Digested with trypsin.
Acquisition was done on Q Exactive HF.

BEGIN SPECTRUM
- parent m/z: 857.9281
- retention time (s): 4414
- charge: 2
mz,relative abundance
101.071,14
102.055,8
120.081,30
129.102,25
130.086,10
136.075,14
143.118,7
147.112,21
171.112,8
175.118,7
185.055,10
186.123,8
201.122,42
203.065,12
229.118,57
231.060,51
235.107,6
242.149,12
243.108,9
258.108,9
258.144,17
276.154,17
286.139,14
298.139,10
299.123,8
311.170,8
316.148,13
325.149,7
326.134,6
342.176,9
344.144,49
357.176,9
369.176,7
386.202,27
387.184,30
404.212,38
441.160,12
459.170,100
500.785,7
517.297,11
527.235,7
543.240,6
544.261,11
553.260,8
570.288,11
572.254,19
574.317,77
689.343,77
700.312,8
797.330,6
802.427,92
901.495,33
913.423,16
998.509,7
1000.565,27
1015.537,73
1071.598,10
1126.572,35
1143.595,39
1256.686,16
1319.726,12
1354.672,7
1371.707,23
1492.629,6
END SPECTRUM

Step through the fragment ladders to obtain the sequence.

Neutral precursor mass: 1713.842 Da, from m/z 857.9281 at charge 2+.

y ladder as read from the C-terminus, with water plus a proton (19.018) as the base:
y1 147.112: +128.094 = K
y2 276.154: +129.042 = E
y3 404.212: +128.058 = Q
y4 517.297: +113.085 = L/I
y5 574.317: +57.020 = G
y6 689.343: +115.026 = D
y7 802.427: +113.084 = L/I
y8 901.495: +99.068 = V
y9 1015.537: +114.042 = N
y10 1143.595: +128.058 = Q
y11 1256.686: +113.091 = L/I
y12 1371.707: +115.021 = D
Mass difference, last y ion to MH+: 343.14 = an unread stretch

b ladder (N-terminus first), start = proton (1.007):
b2 231.060: +230.053 = possibly D + D
b3 344.144: +113.084 = L/I
b4 459.170: +115.026 = D
b5 572.254: +113.084 = L/I
b6 700.312: +128.058 = Q
b8 913.423: +213.111 = a gap (could be G + R, or N + V, in either order)

Together the steps give {230.053}LDLQNVLDGLQEK, with each open stretch written as its mass. L stands for leucine or isoleucine, which have the same mass.

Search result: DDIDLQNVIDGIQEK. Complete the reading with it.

230.053 = DD (calculated 230.054)
Calculated mass 1713.842 Da; observed 1713.842 Da.

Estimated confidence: very strong, 99%
Labelled peaks:
* 147.112 = y1 +K
* 276.154 = y2 +E
* 404.212 = y3 +Q
* 517.297 = y4 +I
* 574.317 = y5 +G
* 689.343 = y6 +D
* 802.427 = y7 +I
* 901.495 = y8 +V
* 1015.537 = y9 +N
* 1143.595 = y10 +Q
* 1256.686 = y11 +L
* 1371.707 = y12 +D
* 231.060 = b2 +DD
* 344.144 = b3 +I
* 459.170 = b4 +D
* 572.254 = b5 +L
* 700.312 = b6 +Q
* 913.423 = b8 +NV
* 129.102 = y1-H2O
* 130.086 = y1-NH3
* 258.144 = y2-H2O
* 386.202 = y3-H2O
* 387.184 = y3-NH3
* 998.509 = y9-NH3
* 1126.572 = y10-NH3
* 1354.672 = y12-NH3
* 326.134 = b3-H2O
* 441.160 = b4-H2O
* 797.330 = b7-NH3
* 203.065 = a2
* 316.148 = a3
* 544.261 = a5
* 143.118 = GI-CO internal
* 171.112 = GI internal
* 201.122 = DI-CO internal
* 229.118 = DI internal
* 242.149 = LQ internal
* 243.108 = QN internal
* 258.108 = QE internal
* 286.139 = IDG internal
* 342.176 = QNV internal
* 357.176 = DLQ internal
* 101.071 = Imm-Q
* 102.055 = Imm-E